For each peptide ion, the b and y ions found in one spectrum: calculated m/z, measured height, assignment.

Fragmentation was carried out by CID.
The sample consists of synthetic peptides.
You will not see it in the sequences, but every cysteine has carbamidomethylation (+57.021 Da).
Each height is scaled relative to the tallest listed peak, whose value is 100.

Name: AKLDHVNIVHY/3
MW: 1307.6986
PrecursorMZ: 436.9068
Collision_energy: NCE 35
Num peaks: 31
157.115 1 b3^2
160.074 1 y2^2
182.081 7 y1
200.139 7 b2
266.150 1 y4^2
283.158 5 b5^2
313.223 1 b3
319.140 17 y2
332.692 8 b6^2
372.706 6 y6^2
389.714 3 b7^2
418.208 5 y3
428.250 2 b4
441.235 5 y7^2
446.256 3 b8^2
495.790 6 b9^2
498.749 9 y8^2
531.293 5 y4
555.291 100 y9^2
564.320 31 b10^2
565.309 18 b5
619.338 4 y10^2
645.336 17 y5
664.378 1 b6
744.404 3 y6
778.421 1 b7
881.463 1 y7
891.505 1 b8
990.573 2 b9
996.490 1 y8
1109.574 1 y9

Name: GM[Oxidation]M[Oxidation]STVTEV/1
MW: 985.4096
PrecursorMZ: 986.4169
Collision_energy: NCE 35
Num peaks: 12
348.177 1 y3
352.100 4 b3
439.132 7 b4
447.245 2 y4
540.179 9 b5
548.293 3 y5
635.325 2 y6
639.248 44 b6
740.295 17 b7
782.360 8 y7
869.338 100 b8
929.395 1 y8

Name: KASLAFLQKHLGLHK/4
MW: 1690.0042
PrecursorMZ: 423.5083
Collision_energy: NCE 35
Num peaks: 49
133.090 1 y3^3
144.089 1 b3^2
147.113 2 y1
152.097 1 y4^3
199.132 1 y3^2
200.139 1 b2
227.642 1 y4^2
235.478 1 y6^3
236.150 1 b5^2
278.177 1 y7^3
284.172 7 y2
284.184 7 y5^2
287.171 1 b3
309.684 2 b6^2
320.863 1 y8^3
352.714 11 y6^2
358.557 5 y9^3
366.226 3 b7^2
375.557 4 b10^3
397.256 2 y3
400.255 6 b4
413.252 3 b11^3
430.255 1 b8^2
431.259 1 y11^3
432.259 1 b12^3
454.277 15 y4
471.293 16 b5
480.791 5 y8^2
494.303 1 b9^2
497.965 12 y13^3
515.640 100 b14^3
537.333 12 y9^2
562.832 7 b10^2
567.361 2 y5
610.867 14 y10^2
618.361 8 b6
619.374 4 b11^2
646.385 4 y11^2
702.927 2 y12^2
704.420 4 y6
704.427 4 b13^2
731.445 1 b7
746.443 1 y13^2
772.957 1 b14^2
781.962 1 y14^2
832.515 1 y7
859.504 1 b8
960.574 1 y8
987.599 1 b9

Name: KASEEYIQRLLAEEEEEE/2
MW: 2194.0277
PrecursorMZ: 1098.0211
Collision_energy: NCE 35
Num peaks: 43
406.146 2 y3
416.214 2 b4
535.188 3 y4
545.257 4 b5
553.285 2 b9^2
609.828 1 b10^2
664.231 7 y5
666.370 5 b11^2
687.823 1 y11^2
701.888 5 b12^2
708.320 6 b6
744.365 1 y12^2
766.409 11 b13^2
793.273 9 y6
821.404 12 b7
825.896 1 y13^2
830.931 28 b14^2
864.310 17 y7
890.418 1 y14^2
895.452 22 b15^2
949.463 8 b8
954.939 1 y15^2
959.973 36 b16^2
977.395 9 y8
998.455 1 y16^2
1024.495 91 b17^2
1033.974 9 y17^2
1090.479 1 y9
1105.564 13 b9
1218.648 25 b10
1246.580 19 y10
1331.732 100 b11
1374.638 19 y11
1402.769 56 b12
1487.722 12 y12
1531.812 43 b13
1650.786 11 y13
1660.854 12 b14
1779.828 6 y14
1789.897 3 b15
1908.871 2 y15
1918.939 1 b16
1995.903 5 y16

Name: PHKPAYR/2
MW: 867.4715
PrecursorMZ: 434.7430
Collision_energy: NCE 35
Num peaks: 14
175.119 38 y1
235.119 97 b2
266.156 7 b5^2
317.687 3 y5^2
338.182 3 y2
363.214 17 b3
386.217 58 y6^2
409.219 2 y3
460.267 1 b4
506.272 100 y4
531.304 1 b5
634.367 88 y5
694.367 3 b6
771.426 3 y6

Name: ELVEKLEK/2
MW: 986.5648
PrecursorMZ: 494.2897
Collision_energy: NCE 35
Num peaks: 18
147.113 19 y1
243.134 34 b2
259.171 2 y4^2
276.155 13 y2
300.174 1 b5^2
342.202 10 b3
373.226 37 y6^2
389.239 22 y3
421.237 2 b7^2
429.768 62 y7^2
471.245 14 b4
517.334 39 y4
599.340 16 b5
646.377 70 y5
712.424 21 b6
745.445 100 y6
841.467 42 b7
858.529 12 y7

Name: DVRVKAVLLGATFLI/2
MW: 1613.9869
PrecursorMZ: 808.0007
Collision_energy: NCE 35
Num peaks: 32
245.186 3 y2
371.204 7 b3
392.254 3 y3
441.282 1 b8^2
470.272 6 b4
493.302 3 y4
497.824 4 b9^2
526.335 2 b10^2
564.339 7 y5
573.368 3 y11^2
598.367 12 b5
612.377 10 b12^2
621.361 10 y6
669.404 13 b6
685.911 41 b13^2
700.953 9 y13^2
734.445 12 y7
742.453 65 b14^2
750.487 100 y14^2
768.473 39 b7
847.529 7 y8
881.557 23 b8
946.597 4 y9
994.641 35 b9
1017.634 7 y10
1051.662 7 b10
1122.699 12 b11
1145.729 6 y11
1223.747 4 b12
1244.798 2 y12
1370.815 4 b13
1483.900 1 b14

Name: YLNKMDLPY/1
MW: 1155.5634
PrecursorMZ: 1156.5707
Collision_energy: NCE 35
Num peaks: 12
391.198 1 b3
392.218 1 y3
507.245 1 y4
519.293 3 b4
638.285 1 y5
650.333 6 b5
765.360 11 b6
766.380 2 y6
878.444 100 b7
880.423 2 y7
975.497 4 b8
993.507 1 y8

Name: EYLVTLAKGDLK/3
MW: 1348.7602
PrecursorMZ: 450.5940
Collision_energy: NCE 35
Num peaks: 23
147.113 1 y1
188.116 1 y3^2
260.197 3 y2
280.674 1 y5^2
293.113 1 b2
316.192 2 y6^2
372.734 9 y7^2
375.224 1 y3
406.197 1 b3
423.258 100 y8^2
432.245 2 y4
472.792 20 y9^2
488.279 6 b9^2
505.266 1 b4
529.334 10 y10^2
545.793 2 b10^2
560.340 1 y5
602.335 1 b11^2
606.313 1 b5
631.377 1 y6
719.397 1 b6
744.461 1 y7
790.435 1 b7

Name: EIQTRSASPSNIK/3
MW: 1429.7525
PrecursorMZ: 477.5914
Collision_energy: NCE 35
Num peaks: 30
147.113 1 y1
187.624 1 y3^2
243.134 5 b2
279.666 34 y5^2
314.674 7 b5^2
323.182 59 y6^2
358.190 4 b6^2
358.701 4 y7^2
374.240 16 y3
393.709 9 b7^2
402.217 6 y8^2
437.225 14 b8^2
461.272 5 y4
472.240 2 b4
485.751 1 b9^2
529.267 1 b10^2
530.791 54 y10^2
558.325 100 y5
586.289 5 b11^2
594.820 63 y11^2
628.341 1 b5
642.831 2 b12^2
645.357 89 y6
651.362 1 y12^2
715.373 1 b6
716.394 6 y7
786.410 2 b7
803.426 4 y8
873.442 1 b8
970.495 1 b9

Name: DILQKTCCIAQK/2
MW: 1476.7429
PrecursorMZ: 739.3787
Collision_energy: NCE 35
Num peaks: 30
229.118 13 b2
275.171 3 y2
342.202 15 b3
346.208 18 y3
350.205 1 b6^2
390.181 2 y6^2
430.221 1 b7^2
459.293 9 y4
470.261 9 b4
504.752 10 y8^2
510.236 2 b8^2
566.778 3 b9^2
568.781 17 y9^2
598.356 4 b5
602.297 4 b10^2
619.323 11 y5
625.323 57 y10^2
666.326 7 b11^2
681.865 44 y11^2
699.404 25 b6
779.354 30 y6
859.434 8 b7
880.402 100 y7
1008.497 65 y8
1019.465 5 b8
1132.549 14 b9
1136.555 22 y9
1203.586 14 b10
1249.639 6 y10
1331.645 14 b11

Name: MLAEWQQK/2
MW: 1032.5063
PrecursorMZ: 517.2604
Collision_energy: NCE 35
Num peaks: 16
147.113 1 y1
245.132 22 b2
275.171 2 y2
295.158 1 y4^2
316.169 9 b3
395.198 3 y6^2
403.230 5 y3
445.212 9 b4
451.740 5 y7^2
589.309 20 y4
631.291 4 b5
718.352 20 y5
759.349 3 b6
789.389 100 y6
887.408 4 b7
902.473 8 y7